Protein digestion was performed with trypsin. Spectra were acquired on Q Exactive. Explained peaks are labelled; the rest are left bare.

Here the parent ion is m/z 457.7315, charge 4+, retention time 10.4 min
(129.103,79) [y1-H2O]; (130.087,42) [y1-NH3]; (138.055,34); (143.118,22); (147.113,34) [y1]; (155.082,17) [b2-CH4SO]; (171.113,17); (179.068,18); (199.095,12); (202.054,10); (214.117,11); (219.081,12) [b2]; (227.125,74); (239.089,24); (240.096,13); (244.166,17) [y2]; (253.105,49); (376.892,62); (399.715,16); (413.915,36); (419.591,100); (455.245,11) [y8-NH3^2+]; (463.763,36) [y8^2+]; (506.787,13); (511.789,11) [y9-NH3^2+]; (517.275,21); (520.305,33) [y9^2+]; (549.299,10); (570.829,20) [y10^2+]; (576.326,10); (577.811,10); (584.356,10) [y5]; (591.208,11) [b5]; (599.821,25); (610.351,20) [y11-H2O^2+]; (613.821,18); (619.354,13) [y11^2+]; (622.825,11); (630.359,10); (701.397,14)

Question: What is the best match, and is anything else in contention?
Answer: AM[Oxidation]EQDPTIGERPSRPK
P(correct): 0.99

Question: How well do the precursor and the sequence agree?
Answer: Error in ppm: +1.3 (calculated m/z 457.7309).

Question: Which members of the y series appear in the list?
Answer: y1, y2, y5, y8, y9, y10 and y11.

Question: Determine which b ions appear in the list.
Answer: b2 and b5.

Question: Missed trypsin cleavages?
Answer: No missed sites.